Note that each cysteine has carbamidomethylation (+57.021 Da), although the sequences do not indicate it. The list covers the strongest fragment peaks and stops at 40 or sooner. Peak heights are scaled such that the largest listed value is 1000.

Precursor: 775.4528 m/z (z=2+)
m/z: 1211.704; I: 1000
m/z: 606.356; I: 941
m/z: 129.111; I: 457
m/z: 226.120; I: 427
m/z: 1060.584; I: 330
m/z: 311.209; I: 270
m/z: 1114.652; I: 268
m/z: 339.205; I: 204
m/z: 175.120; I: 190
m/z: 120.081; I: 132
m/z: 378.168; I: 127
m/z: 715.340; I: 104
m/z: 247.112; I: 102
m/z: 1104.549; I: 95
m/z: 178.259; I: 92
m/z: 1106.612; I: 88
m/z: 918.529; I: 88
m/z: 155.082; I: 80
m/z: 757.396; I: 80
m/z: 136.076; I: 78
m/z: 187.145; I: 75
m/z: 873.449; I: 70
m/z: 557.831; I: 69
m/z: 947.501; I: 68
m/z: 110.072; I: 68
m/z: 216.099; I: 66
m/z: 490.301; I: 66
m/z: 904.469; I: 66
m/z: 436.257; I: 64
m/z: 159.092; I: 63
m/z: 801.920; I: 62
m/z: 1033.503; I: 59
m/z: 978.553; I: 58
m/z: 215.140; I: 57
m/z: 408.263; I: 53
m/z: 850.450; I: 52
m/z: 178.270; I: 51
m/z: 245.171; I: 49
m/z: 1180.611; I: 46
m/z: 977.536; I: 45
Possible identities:
  PGALPPVTVLDITTR [high, 99%]
Molecular formula: C70H120N18O21 | Share of listed intensity explained: 61% | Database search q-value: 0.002 | Organism: Rhizobium etli | Order taken from the database: P1-G2, P6-V7, T8-D11, I12-T14
Ion assignments: 155.082 is b2; 175.120 is y1; 187.145 is int(IT-28); 215.140 is int(IT); 226.120 is b3; 311.209 is a4; 339.205 is b4; 408.263 is a5; 436.257 is b5; 490.301 is y4; 557.831 is y10^2; 606.356 is y11^2; 918.529 is y8; 1114.652 is y10; 1211.704 is y11

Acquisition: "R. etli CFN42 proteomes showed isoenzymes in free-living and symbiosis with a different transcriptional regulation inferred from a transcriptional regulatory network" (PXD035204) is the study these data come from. This one is from Rhizobium etli CFN 42. Sample conditions: strain: CFN42; material: bacteroids from root nodules; setting: symbiosis with Phaseolus vulgaris; time: 18 days post-inoculation. The enzyme used for digestion was trypsin. Mass spectrometer LTQ, fragmentation HCD.